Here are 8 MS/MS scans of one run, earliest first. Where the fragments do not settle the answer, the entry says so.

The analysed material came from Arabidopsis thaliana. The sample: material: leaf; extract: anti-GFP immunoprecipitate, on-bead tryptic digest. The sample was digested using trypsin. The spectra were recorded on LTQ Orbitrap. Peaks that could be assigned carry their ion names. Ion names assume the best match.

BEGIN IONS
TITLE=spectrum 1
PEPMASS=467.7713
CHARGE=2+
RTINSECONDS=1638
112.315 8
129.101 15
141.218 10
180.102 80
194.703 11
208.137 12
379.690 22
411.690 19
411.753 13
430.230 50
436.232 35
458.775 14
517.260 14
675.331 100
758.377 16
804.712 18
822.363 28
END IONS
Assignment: not identified
Neutral mass: 933.528 Da

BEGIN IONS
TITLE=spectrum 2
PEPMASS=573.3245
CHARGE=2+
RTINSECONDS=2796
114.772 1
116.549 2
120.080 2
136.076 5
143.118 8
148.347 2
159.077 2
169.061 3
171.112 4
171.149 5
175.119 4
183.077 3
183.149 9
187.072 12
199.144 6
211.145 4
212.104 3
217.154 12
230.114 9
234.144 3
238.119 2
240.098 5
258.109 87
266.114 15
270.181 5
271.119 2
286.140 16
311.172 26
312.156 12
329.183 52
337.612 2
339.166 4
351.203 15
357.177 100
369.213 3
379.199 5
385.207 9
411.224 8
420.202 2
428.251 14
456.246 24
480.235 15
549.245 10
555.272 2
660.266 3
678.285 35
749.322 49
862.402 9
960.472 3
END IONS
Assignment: unknown
Neutral mass: 1144.634 Da

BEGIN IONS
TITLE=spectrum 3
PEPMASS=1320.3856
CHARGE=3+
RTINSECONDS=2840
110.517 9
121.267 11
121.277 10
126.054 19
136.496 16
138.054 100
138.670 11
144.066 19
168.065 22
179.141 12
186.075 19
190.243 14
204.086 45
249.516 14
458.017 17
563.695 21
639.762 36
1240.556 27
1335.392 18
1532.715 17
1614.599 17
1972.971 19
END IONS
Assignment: none found
Neutral mass: 3958.135 Da

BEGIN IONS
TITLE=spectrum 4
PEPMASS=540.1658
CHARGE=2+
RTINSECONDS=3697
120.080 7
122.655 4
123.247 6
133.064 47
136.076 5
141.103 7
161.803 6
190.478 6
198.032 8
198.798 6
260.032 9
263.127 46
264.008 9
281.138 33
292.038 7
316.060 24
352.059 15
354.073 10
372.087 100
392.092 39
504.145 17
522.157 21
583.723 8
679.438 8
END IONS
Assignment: unidentified
Neutral mass: 1078.317 Da

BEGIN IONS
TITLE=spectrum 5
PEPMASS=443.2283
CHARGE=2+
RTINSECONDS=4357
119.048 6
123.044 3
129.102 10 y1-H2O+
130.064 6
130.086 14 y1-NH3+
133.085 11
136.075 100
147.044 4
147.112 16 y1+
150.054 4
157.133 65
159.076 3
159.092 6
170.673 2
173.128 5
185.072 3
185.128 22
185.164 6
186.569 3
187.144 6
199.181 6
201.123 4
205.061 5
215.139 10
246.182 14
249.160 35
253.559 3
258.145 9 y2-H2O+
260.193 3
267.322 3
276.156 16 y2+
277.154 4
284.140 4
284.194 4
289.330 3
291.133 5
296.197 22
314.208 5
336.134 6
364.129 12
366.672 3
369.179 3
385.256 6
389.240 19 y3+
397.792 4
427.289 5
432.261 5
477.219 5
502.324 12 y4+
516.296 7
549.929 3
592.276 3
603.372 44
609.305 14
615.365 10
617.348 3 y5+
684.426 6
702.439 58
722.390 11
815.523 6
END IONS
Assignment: MHDLIEK (0.85)
Mass error: -0.6 ppm | Matched intensity: 14% | Backbone bonds with an ion: 5 of 6 | Neutral mass: 884.442 Da

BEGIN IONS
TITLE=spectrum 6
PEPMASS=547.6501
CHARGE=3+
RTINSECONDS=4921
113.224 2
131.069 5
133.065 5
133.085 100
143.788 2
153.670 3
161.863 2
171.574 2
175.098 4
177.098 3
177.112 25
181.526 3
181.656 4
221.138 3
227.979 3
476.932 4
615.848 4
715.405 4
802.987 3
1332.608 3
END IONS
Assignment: no peptide assigned
Neutral mass: 1639.928 Da

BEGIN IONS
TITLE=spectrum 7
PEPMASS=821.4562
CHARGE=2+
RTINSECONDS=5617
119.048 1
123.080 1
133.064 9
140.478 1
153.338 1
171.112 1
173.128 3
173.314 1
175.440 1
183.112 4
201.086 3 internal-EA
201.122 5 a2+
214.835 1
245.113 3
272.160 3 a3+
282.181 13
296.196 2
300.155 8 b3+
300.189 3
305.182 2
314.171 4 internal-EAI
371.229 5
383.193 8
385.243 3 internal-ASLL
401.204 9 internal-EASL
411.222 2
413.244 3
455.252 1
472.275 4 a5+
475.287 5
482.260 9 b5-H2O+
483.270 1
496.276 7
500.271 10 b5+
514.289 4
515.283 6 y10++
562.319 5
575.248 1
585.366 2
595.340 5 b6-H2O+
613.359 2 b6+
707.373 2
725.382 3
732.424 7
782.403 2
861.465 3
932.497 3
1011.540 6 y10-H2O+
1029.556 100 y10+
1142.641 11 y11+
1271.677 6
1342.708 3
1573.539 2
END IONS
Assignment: VEASLLEQVGVGEAIK (0.50)
Neutral mass: 1640.898 Da

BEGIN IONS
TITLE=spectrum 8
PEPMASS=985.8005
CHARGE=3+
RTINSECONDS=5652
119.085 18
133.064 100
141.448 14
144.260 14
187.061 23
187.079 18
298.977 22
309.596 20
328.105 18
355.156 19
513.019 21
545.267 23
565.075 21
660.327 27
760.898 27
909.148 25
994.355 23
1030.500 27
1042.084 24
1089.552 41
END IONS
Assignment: unknown
Neutral mass: 2954.380 Da